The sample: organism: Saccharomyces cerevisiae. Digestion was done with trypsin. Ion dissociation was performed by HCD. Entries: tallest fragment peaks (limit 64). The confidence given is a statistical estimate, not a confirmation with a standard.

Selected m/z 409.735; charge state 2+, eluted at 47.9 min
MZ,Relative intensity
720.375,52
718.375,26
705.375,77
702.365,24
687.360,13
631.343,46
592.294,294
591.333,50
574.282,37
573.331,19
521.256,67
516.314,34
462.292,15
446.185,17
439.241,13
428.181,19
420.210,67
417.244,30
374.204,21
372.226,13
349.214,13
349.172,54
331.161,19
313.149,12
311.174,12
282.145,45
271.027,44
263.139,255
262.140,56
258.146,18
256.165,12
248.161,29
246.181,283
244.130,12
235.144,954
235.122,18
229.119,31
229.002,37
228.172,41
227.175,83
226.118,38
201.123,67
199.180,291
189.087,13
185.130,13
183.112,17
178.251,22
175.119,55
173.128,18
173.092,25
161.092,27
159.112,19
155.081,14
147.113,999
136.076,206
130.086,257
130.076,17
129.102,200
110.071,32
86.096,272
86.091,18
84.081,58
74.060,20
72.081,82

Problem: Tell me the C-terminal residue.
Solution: Lysine (K).

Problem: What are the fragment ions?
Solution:
74.060 → imm T
84.081 → imm K-NH3
86.096 → imm L/I
129.102 → y1-H2O
130.086 → y1-NH3
147.113 → y1
155.081 → int. AT-H2O
173.092 → int. AT
185.130 → int. LA
199.180 → a2
227.175 → b2
244.130 → y2-H2O
262.140 → y2
331.161 → y3-H2O
349.172 → y3
420.210 → y4
521.256 → y5
574.282 → y6-H2O
592.294 → y6
687.360 → y7-H2O
705.375 → y7

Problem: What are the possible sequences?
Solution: LLATASDK
P(correct): 0.99
Further peaks fit a co-eluting peptide: TSDVIER, charge 2, m/z 410.21; its peaks: y1 175.119, b2 189.087, y3 417.244, y4 516.314, y5 631.343, y6 718.375